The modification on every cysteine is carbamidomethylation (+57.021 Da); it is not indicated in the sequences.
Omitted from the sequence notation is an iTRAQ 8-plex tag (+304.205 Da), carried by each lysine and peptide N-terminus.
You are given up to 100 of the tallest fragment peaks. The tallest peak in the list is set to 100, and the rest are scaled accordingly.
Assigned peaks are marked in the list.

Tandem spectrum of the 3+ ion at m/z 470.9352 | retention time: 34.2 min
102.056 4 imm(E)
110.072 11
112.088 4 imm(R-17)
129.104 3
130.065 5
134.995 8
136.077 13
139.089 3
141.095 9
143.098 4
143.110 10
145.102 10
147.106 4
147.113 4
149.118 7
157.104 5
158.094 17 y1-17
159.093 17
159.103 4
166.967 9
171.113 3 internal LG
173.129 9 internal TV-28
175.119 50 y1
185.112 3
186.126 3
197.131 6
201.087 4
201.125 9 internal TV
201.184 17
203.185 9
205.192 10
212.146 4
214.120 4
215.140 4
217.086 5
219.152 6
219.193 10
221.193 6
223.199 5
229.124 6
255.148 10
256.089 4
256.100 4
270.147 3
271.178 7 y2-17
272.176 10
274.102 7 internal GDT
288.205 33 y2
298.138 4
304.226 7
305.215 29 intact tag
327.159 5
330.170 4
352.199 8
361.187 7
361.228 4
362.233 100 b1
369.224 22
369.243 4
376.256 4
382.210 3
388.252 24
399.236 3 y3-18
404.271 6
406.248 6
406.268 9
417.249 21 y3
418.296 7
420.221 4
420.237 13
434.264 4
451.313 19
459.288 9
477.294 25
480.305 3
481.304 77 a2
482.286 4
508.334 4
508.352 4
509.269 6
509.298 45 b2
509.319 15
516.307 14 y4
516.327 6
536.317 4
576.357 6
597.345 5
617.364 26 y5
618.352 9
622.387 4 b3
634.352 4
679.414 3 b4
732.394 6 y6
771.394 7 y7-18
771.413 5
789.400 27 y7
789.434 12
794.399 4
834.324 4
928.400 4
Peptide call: GFLGDTVELR
Chance of being right: 99%
Mods: only the fixed ones
Chemical formula: C56[13C]7H103N16[15N]O19
Precursor mass error: +1.2 ppm
Explained intensity: 48%
Cleavages seen: 9 of 9
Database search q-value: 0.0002
Order not shown by the fragments: none

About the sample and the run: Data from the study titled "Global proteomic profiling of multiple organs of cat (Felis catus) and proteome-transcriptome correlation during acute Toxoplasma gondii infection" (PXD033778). The sample was taken from Felis catus. The sample: time: 7 days post-infection. The peptides result from digestion with trypsin. Analysis was carried out on TripleTOF 5600.